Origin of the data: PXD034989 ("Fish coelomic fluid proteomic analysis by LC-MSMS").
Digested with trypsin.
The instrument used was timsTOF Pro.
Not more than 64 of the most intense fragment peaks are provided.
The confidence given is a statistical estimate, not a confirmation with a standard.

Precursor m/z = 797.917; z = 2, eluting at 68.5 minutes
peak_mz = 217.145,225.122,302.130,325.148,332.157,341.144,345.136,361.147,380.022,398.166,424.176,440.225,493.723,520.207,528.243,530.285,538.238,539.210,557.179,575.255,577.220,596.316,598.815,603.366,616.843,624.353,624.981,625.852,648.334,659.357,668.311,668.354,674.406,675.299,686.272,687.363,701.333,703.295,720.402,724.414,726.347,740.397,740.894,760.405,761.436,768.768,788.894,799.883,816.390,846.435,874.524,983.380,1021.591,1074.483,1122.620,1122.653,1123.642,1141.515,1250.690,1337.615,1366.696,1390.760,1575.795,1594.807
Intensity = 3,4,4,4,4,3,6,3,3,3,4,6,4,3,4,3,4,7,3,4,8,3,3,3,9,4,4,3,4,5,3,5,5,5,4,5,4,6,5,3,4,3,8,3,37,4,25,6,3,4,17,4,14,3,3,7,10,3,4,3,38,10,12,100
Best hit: GEGTQTFISAETLIK
Certainty: 0.99
Runners-up: none close
Calculated monoisotopic mass: 1593.8250 Da; Bonds covered: 7 of 14; Protein match: Apolipoprotein B-100-like (LOC109112646, A0A9R0BGJ3); Measured neutral mass: 1593.819 Da; Stretches of unproven order: G1-T4, E11-K15
Fragment assignments:
761.436  y7
874.524  y8
1021.591  y9
1390.760  y13-H2O
616.843  y11-H2O²⁺
1122.653  y10
345.136  b4
703.295  b7-H2O
674.406  y6
1250.690  y11
625.852  y11²⁺
816.390  b8-H2O
760.405  y14-H2O²⁺
603.366  y5